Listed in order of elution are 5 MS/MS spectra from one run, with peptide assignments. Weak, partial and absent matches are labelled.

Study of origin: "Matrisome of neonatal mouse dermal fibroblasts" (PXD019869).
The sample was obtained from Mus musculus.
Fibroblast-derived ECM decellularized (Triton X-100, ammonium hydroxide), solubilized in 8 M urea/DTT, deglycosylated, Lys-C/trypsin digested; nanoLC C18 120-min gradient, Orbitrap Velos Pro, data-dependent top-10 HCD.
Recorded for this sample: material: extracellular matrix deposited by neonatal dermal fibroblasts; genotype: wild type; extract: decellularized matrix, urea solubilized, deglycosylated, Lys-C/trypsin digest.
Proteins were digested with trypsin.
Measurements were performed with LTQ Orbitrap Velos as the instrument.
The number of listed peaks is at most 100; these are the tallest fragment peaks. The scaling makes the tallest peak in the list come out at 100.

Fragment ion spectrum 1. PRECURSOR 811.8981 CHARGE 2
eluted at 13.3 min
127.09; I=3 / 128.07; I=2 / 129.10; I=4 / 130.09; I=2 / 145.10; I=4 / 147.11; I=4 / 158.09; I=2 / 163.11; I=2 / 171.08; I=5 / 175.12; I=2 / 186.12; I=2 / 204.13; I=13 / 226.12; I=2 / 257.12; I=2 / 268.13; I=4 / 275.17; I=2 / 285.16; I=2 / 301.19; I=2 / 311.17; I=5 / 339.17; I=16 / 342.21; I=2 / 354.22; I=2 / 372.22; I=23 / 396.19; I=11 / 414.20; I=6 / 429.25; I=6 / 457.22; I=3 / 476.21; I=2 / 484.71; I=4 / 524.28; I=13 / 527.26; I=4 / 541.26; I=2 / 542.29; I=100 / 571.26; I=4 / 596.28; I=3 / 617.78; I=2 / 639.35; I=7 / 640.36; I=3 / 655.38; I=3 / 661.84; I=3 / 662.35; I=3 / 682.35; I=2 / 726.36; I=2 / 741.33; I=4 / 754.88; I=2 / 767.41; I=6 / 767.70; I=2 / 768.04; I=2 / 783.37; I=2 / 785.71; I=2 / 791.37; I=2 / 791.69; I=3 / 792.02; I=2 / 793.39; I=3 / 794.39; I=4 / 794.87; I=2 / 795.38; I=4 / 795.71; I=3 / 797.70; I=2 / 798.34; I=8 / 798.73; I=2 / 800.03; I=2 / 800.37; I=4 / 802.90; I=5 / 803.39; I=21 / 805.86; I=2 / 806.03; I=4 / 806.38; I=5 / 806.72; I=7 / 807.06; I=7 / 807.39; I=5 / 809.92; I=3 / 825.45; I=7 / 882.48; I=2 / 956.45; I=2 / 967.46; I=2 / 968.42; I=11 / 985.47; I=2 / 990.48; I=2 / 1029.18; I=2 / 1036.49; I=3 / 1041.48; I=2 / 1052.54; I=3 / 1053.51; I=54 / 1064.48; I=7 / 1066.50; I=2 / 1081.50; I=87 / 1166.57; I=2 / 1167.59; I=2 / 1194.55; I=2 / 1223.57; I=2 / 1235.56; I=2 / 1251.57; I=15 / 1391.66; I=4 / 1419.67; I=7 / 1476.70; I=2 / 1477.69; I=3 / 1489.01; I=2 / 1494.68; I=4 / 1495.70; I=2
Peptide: NGERGGP[Oxidation]GGP[Oxidation]GLP[Oxidation]GPAGK (prob. 0.75)
Fragment assignments:
y1-H2O	129.10
y1-NH3	130.09
y1	147.11
int GP[Oxidation]	171.08
y2-H2O	186.12
y2	204.13
int GPA	226.12
int P[Oxidation]GP	268.13
y3	275.17
int P[Oxidation]GPA	339.17
y4-H2O	354.22
y4	372.22
int P[Oxidation]GPAG	396.19
y5	429.25
b4	457.22
b11 2+	484.71
b12 2+	541.26
y6	542.29
b6	571.26
b14-NH3 2+	617.78
y7	655.38
y15 2+	661.84
y15 2+ 13C	662.35
y16 2+	726.36
b8	741.33
y17 2+	754.88
b9	798.34
prec-H2O 2+	802.90
prec-NH3 2+	803.39
y9	825.45
y10	882.48
b11	968.42
y12	1052.54
a12	1053.51
b12-NH3	1064.48
b12	1081.50
y14	1166.57
b13	1194.55
a14	1223.57
b14	1251.57
b16	1419.67
b17	1476.70
b17 13C	1477.69

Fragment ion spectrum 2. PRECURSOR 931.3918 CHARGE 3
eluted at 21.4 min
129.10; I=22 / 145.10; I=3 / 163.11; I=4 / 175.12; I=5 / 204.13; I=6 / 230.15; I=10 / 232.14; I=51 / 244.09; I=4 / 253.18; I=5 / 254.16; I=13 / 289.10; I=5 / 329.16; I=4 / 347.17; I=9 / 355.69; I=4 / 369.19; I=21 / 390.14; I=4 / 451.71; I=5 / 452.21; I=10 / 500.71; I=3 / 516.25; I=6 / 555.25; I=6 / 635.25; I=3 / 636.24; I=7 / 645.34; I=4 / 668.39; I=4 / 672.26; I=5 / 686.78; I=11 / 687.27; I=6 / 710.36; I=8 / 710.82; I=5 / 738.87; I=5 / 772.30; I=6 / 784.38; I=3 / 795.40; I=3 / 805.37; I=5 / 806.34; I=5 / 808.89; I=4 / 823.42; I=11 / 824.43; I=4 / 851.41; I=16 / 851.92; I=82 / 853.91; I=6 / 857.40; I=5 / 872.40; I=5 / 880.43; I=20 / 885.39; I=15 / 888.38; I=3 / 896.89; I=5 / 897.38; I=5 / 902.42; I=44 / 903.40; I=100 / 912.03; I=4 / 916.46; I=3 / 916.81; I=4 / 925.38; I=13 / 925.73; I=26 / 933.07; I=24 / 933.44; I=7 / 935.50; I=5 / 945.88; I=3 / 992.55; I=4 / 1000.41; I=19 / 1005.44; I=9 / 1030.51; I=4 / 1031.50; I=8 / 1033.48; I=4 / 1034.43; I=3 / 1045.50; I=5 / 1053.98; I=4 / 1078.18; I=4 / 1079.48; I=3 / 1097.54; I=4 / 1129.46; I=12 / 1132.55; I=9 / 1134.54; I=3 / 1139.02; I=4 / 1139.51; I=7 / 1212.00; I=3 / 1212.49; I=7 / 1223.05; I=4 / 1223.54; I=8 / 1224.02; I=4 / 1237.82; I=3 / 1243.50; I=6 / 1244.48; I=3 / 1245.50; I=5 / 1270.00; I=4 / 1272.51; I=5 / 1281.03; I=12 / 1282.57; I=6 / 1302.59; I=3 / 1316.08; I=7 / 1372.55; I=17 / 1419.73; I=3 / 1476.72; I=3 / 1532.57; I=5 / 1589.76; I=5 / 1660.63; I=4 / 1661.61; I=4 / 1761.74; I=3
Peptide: RPDGEGC[Carbamidomethyl]IDENEC[Carbamidomethyl]QTKPGIC[Carbamidomethyl]EN[Deamidated]GR (prob. 0.99)
Modifications: carbamidomethylation on C7, carbamidomethylation on C13, carbamidomethylation on C20 and deamidation on N22; Formula: C108H174N36O45S3; Theoretical neutral mass: 2791.1596 Da; Precursor mass error: -2.2 ppm; Backbone bonds with an ion: 18 of 23; Taxon: Mus musculus
Fragment assignments:
y1	175.12
int TK	230.15
y2	232.14
int EN	244.09
b2	254.16
int C[Carbamidomethyl]Q	289.10
y3-H2O	329.16
y3	347.17
b3	369.19
int C[Carbamidomethyl]QT	390.14
y8 2+	452.21
b9 2+	500.71
y9 2+	516.25
b5	555.25
y5	636.24
b12 2+	686.78
y12 2+	710.82
b7	772.30
y7	806.34
b8	885.39
y15-NH3 2+	888.38
y15 2+	896.89
y8	903.40
prec-H2O 3+	925.38
prec-NH3 3+	925.73
y16-NH3 2+	945.88
b9	1000.41
y9	1031.50
b10	1129.46
y10	1132.55
y21 2+	1212.49
b11	1243.50
y22 2+	1270.00
b22-NH3 2+	1272.51
b22 2+	1281.03
b12	1372.55
b13	1532.57
b14	1660.63

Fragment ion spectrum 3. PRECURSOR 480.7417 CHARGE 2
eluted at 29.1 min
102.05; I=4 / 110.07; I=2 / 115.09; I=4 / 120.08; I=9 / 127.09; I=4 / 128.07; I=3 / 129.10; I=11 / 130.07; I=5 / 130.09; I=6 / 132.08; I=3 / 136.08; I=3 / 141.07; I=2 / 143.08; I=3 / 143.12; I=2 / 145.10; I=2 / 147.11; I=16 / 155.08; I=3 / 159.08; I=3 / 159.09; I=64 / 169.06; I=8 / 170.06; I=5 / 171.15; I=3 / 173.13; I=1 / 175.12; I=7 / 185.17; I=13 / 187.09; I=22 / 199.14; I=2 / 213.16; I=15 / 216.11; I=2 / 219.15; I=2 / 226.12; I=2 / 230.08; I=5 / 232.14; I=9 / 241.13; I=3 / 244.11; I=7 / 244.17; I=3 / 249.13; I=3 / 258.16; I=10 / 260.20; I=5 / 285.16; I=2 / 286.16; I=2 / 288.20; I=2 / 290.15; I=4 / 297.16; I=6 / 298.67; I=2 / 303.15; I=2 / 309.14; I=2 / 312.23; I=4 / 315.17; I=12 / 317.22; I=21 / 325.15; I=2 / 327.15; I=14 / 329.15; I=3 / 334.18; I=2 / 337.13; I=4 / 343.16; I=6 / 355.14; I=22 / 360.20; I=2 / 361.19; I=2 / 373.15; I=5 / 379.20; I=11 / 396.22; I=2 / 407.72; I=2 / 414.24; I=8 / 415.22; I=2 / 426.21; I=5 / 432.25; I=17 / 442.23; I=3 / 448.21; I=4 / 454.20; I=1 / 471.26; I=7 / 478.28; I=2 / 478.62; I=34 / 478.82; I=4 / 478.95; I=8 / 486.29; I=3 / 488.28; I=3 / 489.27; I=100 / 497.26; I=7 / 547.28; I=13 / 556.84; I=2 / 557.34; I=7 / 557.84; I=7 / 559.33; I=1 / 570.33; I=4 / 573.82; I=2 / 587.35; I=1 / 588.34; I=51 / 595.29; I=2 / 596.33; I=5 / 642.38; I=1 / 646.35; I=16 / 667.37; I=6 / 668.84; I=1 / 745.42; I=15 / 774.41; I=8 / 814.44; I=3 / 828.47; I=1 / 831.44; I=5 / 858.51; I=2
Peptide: EGWVGN[Deamidated]GIK (prob. 0.99)
Modifications: deamidation on N6; Formula: C43H65N11O14; Theoretical neutral mass: 959.4712 Da; Precursor mass error: -2.5 ppm; Backbone bonds with an ion: 8 of 8; Taxon: Mus musculus
Fragment assignments:
a1	102.05
y1-H2O	129.10
y1-NH3	130.09
y1	147.11
a2	159.08
Imm-W	159.09
b2-H2O	169.06
int GW-CO	216.11
int GN[Deamidated]G	230.08
int GW	244.11
y2	260.20
y6-NH3 2+	286.16
y3	317.22
int VGN[Deamidated]G	329.15
int GN[Deamidated]GI	343.16
b3-H2O	355.14
b3	373.15
y7-NH3 2+	379.20
y4-H2O	414.24
y4-NH3	415.22
y4	432.25
b4-H2O	454.20
y5	489.27
y6	588.34
y7	774.41
y8	831.44

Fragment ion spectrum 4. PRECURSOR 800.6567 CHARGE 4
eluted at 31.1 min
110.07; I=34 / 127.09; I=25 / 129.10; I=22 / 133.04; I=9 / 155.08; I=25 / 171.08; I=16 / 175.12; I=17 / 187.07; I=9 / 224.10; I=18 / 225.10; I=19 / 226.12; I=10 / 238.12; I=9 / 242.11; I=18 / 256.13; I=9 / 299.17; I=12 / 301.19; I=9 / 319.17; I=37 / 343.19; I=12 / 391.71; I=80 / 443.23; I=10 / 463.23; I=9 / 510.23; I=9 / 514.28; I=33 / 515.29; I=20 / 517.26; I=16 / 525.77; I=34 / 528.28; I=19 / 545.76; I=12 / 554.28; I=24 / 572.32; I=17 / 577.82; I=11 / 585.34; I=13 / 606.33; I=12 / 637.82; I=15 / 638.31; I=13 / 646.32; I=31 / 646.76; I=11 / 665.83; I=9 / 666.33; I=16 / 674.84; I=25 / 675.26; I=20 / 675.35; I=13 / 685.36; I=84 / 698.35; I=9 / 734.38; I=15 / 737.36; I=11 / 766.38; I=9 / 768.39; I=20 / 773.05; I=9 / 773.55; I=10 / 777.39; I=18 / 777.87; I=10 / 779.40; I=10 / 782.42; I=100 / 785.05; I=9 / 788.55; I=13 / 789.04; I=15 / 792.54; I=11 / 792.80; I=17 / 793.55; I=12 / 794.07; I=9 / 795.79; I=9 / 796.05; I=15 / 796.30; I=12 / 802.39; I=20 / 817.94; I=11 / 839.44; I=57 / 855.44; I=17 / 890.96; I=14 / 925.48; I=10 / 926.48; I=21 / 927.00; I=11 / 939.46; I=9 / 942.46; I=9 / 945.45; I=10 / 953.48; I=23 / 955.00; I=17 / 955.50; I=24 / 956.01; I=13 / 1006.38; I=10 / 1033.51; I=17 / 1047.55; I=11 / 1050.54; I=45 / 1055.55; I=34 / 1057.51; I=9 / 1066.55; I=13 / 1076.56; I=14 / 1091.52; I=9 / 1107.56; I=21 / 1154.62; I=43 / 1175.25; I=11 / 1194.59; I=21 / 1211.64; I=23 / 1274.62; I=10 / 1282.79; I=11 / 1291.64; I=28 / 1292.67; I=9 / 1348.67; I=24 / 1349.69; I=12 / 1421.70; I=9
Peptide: GTKGP[Oxidation]KGENGIVGPTGSVGAAGPSGPNGPP[Oxidation]GPVGSR (prob. 0.65)
Fragment assignments:
int GP-CO	127.09
int GP	155.08
int GP[Oxidation]	171.08
y1	175.12
int GE	187.07
int GPS-H2O	224.10
int AGP	226.12
int GPT-H2O	238.12
int GPS	242.11
int GPT	256.13
int KGP[Oxidation]	299.17
y3	319.17
y7 2+	343.19
y8 2+	391.71
b9 2+	443.23
int PSGPNG	510.23
y5	515.29
y11-NH3 2+	517.26
y11 2+	525.77
b11 2+	528.28
y12-NH3 2+	545.76
y12 2+	554.28
y6	572.32
b12 2+	577.82
b6	585.34
b13 2+	606.33
y14 2+	646.32
y15-H2O 2+	665.83
y15 2+	674.84
y7	685.36
y17-NH3 2+	737.36
b17-H2O 2+	768.39
b17 2+	777.39
y8	782.42
y9	839.44
b19 2+	855.44
b20 2+	890.96
b21 2+	926.48
b10	942.46
y10	953.48
b22 2+	955.00
b22 2+ 13C	955.50
y11-NH3	1033.51
y11	1050.54
b11	1055.55
y12	1107.56
b12	1154.62
y13	1194.59
b13	1211.64
y14-NH3	1274.62
y14	1291.64
y15	1348.67

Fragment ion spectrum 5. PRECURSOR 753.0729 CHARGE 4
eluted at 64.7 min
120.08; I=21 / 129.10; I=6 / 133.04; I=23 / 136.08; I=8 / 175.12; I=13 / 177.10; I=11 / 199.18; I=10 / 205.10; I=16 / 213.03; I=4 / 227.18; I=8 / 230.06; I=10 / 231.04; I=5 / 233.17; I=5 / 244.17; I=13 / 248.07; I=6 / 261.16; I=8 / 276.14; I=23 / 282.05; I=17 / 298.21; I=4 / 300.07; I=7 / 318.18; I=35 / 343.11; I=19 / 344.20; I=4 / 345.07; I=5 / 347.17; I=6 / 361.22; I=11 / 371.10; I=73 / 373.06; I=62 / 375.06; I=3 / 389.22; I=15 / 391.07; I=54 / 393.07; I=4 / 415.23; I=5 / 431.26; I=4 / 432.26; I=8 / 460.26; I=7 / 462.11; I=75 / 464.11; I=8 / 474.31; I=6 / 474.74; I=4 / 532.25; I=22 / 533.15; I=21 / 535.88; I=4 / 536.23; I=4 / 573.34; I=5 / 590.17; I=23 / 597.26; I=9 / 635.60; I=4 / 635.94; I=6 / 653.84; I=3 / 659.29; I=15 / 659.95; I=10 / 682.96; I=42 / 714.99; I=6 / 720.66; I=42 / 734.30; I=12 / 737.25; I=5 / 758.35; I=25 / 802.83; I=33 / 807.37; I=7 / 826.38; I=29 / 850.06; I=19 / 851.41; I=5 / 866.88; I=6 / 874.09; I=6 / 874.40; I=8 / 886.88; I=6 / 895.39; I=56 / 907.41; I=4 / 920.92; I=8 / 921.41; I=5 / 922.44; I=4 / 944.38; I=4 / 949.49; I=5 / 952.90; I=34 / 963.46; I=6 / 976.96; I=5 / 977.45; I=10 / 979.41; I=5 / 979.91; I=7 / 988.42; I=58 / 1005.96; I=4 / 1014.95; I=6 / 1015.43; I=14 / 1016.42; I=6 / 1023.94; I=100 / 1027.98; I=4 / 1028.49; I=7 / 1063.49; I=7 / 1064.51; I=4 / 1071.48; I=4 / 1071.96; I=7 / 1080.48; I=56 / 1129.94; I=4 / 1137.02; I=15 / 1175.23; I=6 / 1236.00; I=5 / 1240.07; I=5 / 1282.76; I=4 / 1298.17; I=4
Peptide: none found